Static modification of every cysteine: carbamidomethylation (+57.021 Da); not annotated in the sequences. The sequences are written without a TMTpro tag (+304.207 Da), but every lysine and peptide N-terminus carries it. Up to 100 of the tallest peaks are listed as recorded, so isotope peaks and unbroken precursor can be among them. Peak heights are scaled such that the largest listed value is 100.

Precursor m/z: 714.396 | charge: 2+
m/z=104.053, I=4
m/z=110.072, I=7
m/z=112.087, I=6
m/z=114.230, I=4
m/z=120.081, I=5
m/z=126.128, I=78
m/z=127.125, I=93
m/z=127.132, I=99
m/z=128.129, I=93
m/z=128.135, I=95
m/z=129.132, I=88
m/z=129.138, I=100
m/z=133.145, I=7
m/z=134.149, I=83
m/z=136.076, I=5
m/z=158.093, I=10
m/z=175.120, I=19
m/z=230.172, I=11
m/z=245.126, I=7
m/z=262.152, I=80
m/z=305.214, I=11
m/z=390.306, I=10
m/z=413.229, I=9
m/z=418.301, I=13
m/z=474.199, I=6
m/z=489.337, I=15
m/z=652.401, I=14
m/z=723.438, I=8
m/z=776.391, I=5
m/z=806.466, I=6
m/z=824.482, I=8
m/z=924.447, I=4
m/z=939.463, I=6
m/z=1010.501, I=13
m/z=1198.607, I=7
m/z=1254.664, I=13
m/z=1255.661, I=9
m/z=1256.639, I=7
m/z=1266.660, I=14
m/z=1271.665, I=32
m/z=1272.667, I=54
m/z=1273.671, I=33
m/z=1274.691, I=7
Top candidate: LAYATINDSR (99%)
Mods: only the fixed ones; Chemical formula: C56[13C]7H103N15[15N]2O20; Monoisotopic mass: 1426.7741 Da; Explained intensity: 82%; From protein: A-type potassium channel modulatory protein DPP6 (Dpp6, Q9Z218); Organism: Mus musculus; Order not shown by the fragments: I6-D8
Fragment matches: 112.087 (imm R-NH3), 126.128 (reporter), 127.125 (reporter), 127.132 (reporter), 128.129 (reporter), 128.135 (reporter), 129.132 (reporter), 129.138 (reporter), 133.145 (reporter), 134.149 (reporter), 136.076 (imm Y), 158.093 (y1-NH3), 175.120 (y1), 245.126 (y2-NH3), 262.152 (y2), 305.214 (tag ion), 390.306 (a1), 418.301 (b1), 474.199 (y4-NH3), 489.337 (b2), 652.401 (b3), 723.438 (b4), 776.391 (y7), 806.466 (b5-H2O), 824.482 (b5), 939.463 (y8), 1010.501 (y9)

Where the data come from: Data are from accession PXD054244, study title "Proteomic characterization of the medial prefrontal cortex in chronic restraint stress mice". Origin (species): Mus musculus. Conditions of this sample: material: medial prefrontal cortex. Digested with trypsin. Recorded on Orbitrap Fusion Lumos.